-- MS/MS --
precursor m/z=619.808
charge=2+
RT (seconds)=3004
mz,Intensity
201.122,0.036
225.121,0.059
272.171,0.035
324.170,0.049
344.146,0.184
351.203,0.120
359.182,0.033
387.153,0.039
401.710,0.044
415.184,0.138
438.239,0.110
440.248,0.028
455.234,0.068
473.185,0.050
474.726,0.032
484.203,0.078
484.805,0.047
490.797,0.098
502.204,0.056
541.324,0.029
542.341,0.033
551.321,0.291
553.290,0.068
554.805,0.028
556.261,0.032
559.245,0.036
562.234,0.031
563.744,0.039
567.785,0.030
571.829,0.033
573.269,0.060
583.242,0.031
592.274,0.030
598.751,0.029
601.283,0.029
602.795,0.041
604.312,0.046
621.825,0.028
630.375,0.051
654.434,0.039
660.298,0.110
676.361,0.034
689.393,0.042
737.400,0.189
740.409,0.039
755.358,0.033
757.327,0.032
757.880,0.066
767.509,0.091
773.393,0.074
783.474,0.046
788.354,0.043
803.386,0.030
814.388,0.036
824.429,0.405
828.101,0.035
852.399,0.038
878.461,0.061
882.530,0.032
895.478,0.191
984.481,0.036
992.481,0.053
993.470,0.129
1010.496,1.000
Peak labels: 351.203: y3, 438.239: y4, 551.321: y5, 737.400: y6, 824.429: y7, 895.478: y8, 1010.496: y9, 344.146: b3, 415.184: b4, 992.481: y9-H2O, 993.470: y9-NH3, 553.290: y10-H2O 2+, 484.203: b5-H2O, 201.122: a2
Sequences that fit:
1) N[Deamidated]IDASWLSFGK: highly likely
Chemical formula: C57H83N13O18
Theoretical neutral mass: 1237.5979 Da
Bond coverage: 7 of 10
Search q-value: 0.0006
Protein match: SusC-like TonB-dependent receptor (Fjoh_0403, A5FMY7)
Organism: Flavobacterium johnsoniae
Precursor neutral mass: 1237.601 Da
Stretches of unproven order: N1-I2, F9-K11

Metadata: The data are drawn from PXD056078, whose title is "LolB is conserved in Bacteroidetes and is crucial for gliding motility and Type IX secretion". The origin of the sample is Flavobacterium johnsoniae. Outer membrane fractions of Flavobacterium johnsoniae wild type and lolA1 or lolB1 deletion strains grown in rich CYE medium were compared by label-free proteomics. The aim was to see which outer membrane proteins and lipoproteins, especially gliding and Type IX secretion components, depend on LolA1 and LolB1. The digest was prepared with trypsin. MS instrument: timsTOF Pro.